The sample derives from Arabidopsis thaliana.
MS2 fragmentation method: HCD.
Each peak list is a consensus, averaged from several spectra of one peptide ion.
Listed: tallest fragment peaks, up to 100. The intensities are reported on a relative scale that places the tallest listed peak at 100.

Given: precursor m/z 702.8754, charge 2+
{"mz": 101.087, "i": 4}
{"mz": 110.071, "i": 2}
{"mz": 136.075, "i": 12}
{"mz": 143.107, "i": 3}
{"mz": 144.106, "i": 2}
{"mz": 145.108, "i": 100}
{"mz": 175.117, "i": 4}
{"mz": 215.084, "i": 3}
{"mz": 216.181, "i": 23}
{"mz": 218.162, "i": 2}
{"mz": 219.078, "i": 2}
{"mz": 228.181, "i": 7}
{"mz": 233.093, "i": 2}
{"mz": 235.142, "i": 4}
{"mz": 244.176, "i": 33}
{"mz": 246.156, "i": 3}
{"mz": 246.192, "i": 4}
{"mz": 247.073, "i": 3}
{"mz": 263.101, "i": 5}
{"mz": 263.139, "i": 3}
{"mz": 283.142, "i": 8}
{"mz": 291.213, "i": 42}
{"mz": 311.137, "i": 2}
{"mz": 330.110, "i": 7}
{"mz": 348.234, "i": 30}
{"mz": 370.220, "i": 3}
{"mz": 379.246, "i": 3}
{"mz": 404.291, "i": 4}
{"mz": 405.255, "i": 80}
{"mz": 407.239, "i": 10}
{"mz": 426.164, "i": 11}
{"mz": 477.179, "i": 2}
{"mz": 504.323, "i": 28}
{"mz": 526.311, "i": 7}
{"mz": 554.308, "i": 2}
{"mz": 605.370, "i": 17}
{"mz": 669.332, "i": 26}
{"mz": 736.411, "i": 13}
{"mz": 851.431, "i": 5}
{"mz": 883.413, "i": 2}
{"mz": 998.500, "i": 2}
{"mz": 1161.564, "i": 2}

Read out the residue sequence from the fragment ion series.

The precursor appears at m/z 702.8754 with charge 2+; its neutral mass is 1403.736 Da.

From a start of water plus a proton (19.018), the y ions read from the C-terminal end:
y1 291.213: +272.195 = K(+144.10)
y2 348.234: +57.021 = G
y3 405.255: +57.021 = G
y4 504.323: +99.068 = V
y5 605.370: +101.047 = T
y6 736.411: +131.041 = M
y7 851.431: +115.020 = D
y8 998.500: +147.069 = F
y9 1161.564: +163.064 = Y
Last y ion to whole peptide (MH+): 243.18 = V with the terminal +144.10

With a proton (1.007) as the starting point, the b ladder from the N-terminus reads:
b1 244.176: +243.169 = V with the terminal +144.10
b2 407.239: +163.063 = Y
b3 554.308: +147.069 = F
b4 669.332: +115.024 = D

The peptide [+144.1021]-VYFDMTVGGK[+144.1021] is the match, with a theoretical mass of 1403.736 Da.

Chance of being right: 99%
Assigned peaks: Y immonium = 136.075, tag ion = 145.108, internal-MT-H2O = 215.084, a1+ = 216.181, internal-DM-CO = 219.078, internal-MT = 233.093, b1+ = 244.176, internal-DM = 247.073, internal-FD = 263.101, internal-YF-CO = 283.142, y1+ = 291.213, internal-YF = 311.137, y2+ = 348.234, a2+ = 379.246, y3+ = 405.255, b2+ = 407.239, internal-YFD = 426.164, y4+ = 504.323, a3+ = 526.311, b3+ = 554.308, y5+ = 605.370, b4+ = 669.332, y6+ = 736.411, y7+ = 851.431, b6-H2O+ = 883.413, y8+ = 998.500, y9+ = 1161.564